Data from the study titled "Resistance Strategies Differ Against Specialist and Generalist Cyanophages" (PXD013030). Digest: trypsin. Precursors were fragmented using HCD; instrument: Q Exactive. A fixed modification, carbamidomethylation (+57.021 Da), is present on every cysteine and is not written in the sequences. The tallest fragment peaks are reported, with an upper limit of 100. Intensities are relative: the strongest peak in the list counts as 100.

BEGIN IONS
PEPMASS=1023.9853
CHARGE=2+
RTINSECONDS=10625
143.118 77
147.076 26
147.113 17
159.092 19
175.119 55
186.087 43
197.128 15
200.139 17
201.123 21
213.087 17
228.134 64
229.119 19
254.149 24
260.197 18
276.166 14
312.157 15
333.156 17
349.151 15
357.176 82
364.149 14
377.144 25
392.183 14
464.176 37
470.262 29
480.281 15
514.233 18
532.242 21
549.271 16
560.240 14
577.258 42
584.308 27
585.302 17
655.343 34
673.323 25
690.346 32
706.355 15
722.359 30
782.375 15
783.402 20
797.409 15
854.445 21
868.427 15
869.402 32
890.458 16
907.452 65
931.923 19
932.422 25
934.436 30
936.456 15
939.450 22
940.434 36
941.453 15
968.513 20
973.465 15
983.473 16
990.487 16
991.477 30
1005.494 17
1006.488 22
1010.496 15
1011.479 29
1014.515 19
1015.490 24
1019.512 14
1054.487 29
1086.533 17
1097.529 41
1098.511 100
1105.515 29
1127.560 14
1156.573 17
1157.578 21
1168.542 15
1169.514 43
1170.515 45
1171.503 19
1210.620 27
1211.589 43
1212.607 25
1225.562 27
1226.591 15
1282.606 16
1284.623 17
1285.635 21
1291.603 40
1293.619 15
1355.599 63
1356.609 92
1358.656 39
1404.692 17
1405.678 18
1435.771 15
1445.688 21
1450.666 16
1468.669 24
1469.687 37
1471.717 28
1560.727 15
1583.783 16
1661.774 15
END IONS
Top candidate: ASLNTDSFISAASFQ(+0.98)ETTR 0.90
PTMs: deamidation on Q15; Calculated mass: 2045.9542 Da; Precursor mass error: +0.9 ppm; Intensity explained: 18%; Bonds covered: 12 of 18; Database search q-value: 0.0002; Observed mass: 2045.956 Da
Matched peaks:
mz,ion
175.12,y(1)
254.15,b(3)-H2O
276.17,y(2)
782.38,y(6)
869.40,y(7)
932.42,b(9)-NH3
940.43,y(8)
1011.48,y(9)
1015.49,p-NH3²⁺
1098.51,y(10)
1211.59,y(11)
1358.66,y(12)
1445.69,y(13)
1560.73,y(14)
1661.77,y(15)